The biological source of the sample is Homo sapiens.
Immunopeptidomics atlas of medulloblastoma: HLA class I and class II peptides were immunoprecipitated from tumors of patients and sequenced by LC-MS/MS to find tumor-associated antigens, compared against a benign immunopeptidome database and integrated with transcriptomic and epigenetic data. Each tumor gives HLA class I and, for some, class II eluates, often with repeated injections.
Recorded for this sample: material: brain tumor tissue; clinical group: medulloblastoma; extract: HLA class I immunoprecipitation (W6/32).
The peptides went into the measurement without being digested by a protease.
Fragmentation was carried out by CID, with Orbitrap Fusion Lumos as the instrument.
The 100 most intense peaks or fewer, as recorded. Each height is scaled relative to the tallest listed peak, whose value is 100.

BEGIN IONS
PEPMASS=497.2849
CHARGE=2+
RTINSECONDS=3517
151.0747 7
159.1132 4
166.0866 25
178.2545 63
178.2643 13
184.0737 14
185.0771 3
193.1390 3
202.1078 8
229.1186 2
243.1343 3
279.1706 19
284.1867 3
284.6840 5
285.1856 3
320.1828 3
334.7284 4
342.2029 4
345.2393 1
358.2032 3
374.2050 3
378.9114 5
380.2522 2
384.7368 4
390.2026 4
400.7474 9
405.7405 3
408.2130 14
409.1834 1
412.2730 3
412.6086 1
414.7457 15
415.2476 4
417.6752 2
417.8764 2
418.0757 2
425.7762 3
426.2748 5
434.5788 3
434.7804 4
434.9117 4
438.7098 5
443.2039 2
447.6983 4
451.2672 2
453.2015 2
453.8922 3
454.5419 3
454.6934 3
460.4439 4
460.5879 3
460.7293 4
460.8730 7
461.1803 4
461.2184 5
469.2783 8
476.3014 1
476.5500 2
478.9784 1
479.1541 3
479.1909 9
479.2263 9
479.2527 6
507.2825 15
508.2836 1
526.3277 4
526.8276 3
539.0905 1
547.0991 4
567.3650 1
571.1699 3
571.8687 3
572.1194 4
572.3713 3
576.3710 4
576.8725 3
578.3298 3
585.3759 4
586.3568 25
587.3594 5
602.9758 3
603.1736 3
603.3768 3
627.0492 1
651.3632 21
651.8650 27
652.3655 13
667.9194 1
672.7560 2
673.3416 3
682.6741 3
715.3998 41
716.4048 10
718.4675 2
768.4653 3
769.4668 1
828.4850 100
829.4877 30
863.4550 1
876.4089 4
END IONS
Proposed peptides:
1. KSSAIVEIF [0.99]
Share of listed intensity explained: 45%
Bond coverage: 5 of 8
Source protein: LIM domain and actin-binding protein 1 (LIMA1, Q9UHB6)
Measured neutral mass: 992.555 Da
Order taken from the database: K1-A4
Peak annotations: 828.4850 b(8), 715.3998 b(7), 829.4877 b(8) iso1, 166.0866 y(1), 586.3568 b(6), 279.1706 y(2), 507.2825 y(4), 414.7457 b(8)++, 408.2130 y(3), 716.4048 b(7) iso1, 469.2783 b(5)-H2O, 587.3594 b(6) iso1, 390.2026 y(3)-H2O, 342.2029 internal-IVE, 415.2476 b(8)++ iso1, 358.2032 b(7)++, 243.1343 internal-EI, 374.2050 b(4), 405.7405 b(8)-H2O++, 229.1186 internal-VE, 508.2836 y(4) iso1